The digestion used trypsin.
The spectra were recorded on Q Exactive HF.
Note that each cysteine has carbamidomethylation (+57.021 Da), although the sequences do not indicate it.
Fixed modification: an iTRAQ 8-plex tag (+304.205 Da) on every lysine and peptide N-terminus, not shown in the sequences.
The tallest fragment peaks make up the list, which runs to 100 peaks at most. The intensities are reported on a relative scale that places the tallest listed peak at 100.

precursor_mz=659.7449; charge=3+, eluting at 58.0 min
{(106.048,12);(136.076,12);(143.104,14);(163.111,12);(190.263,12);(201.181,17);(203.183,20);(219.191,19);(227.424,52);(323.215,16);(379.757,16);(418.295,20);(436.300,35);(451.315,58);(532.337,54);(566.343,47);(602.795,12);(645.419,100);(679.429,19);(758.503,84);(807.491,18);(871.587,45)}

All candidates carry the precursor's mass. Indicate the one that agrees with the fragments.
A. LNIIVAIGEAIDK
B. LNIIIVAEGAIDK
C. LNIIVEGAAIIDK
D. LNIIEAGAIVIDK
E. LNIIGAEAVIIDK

B, i.e. LNIIIVAEGAIDK. The counts of b and y ions that match are 7 for A, 9 for B, 7 for C, 7 for D and 7 for E.

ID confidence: 0.99
Assigned peaks:
ion	m/z
b1	418.30
y1	451.32
b2	532.34
y2	566.34
b3	645.42
y3	679.43
b4	758.50
y5	807.49
b5	871.59